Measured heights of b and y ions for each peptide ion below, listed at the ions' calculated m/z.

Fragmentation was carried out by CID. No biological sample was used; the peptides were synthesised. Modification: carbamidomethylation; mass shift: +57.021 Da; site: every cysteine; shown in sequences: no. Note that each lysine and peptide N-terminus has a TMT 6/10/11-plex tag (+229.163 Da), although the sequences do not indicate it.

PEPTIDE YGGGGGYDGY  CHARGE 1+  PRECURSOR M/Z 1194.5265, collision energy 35
  393.234[30] b1
  450.255[20] b2
  507.276[20] b3
  564.298[30] b4
  621.319[30] b5
  678.341[40] b6
  802.300[20] y9
  841.404[70] b7
  956.431[999] b8
  1013.453[80] b9

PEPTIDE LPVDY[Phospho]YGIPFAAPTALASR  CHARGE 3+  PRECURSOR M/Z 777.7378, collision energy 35
  333.188[20] y3
  343.254[20] b1
  358.208[10] y7^2
  446.272[10] y4
  502.780[10] y10^2
  517.309[20] y5
  539.375[20] b3
  551.306[999] y11^2
  607.848[30] y12^2
  618.357[20] y6
  636.359[20] y13^2
  654.402[20] b4
  715.410[410] y7
  717.891[40] y14^2
  786.447[200] y8
  839.405[10] y15^2
  857.484[140] y9
  896.919[20] y16^2
  897.432[30] b5
  994.979[10] y18^2
  1004.552[30] y10
  1060.495[20] b6
  1101.605[420] y11
  1117.517[280] b7
  1230.601[789] b8

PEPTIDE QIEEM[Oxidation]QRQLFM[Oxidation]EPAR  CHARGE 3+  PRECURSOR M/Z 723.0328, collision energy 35
  343.209[999] y3
  600.355[999] b3
  729.398[500] b4
  784.371[500] y12^2
  848.893[999] y13^2
  912.945[999] b12^2
  1004.492[500] b6

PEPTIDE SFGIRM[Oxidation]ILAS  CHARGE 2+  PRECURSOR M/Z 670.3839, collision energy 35
  290.171[12] y3
  317.202[86] b1
  395.742[185] b5^2
  464.271[49] b2
  469.260[99] b6^2
  512.286[99] y9^2
  521.292[62] b3
  525.802[210] b7^2
  550.291[506] y5
  582.344[888] b8^2
  617.863[999] b9^2
  634.376[136] b4
  706.392[49] y6
  790.477[99] b5
  819.476[25] y7
  876.497[49] y8
  1023.566[74] y9
  1050.597[25] b7
  1163.681[25] b8

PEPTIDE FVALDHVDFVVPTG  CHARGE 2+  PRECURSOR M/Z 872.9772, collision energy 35
  274.140[70] y3
  373.208[30] y4
  377.239[10] b1
  476.307[20] b2
  506.295[50] b7^2
  563.808[100] b8^2
  599.809[20] y11^2
  635.327[20] y12^2
  637.343[300] b9^2
  660.428[20] b4
  684.862[30] y13^2
  686.877[999] b10^2
  734.372[20] y7
  736.411[989] b11^2
  775.455[30] b5
  784.937[40] b12^2
  833.440[20] y8
  835.461[400] b13^2
  1011.582[20] b7
  1126.609[20] b8
  1269.647[20] y12
  1273.678[20] b9
  1372.746[60] b10
  1471.815[280] b11

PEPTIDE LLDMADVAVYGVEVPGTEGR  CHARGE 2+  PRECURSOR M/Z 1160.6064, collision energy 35
  343.254[30] b1
  456.338[130] b2
  462.231[20] y4
  519.252[50] y5
  571.365[719] b3
  582.288[30] y11^2
  616.305[470] y6
  631.822[10] y12^2
  702.406[210] b4
  715.373[380] y7
  716.875[110] y14^2
  773.443[130] b5
  774.389[120] y15^2
  844.416[170] y8
  888.470[999] b6
  932.941[20] y18^2
  943.484[220] y9
  987.538[599] b7
  989.483[50] y19^2
  1000.506[300] y10
  1058.575[589] b8
  1262.638[250] y12
  1320.707[380] b10
  1333.675[390] y13
  1377.729[100] b11
  1432.743[719] y14
  1476.797[100] b12
  1547.770[180] y15
  1605.840[310] b13
  1618.807[190] y16
  1704.908[380] b14
  1749.848[370] y17
  1858.982[10] b16
  1864.875[100] y18
  1977.959[70] y19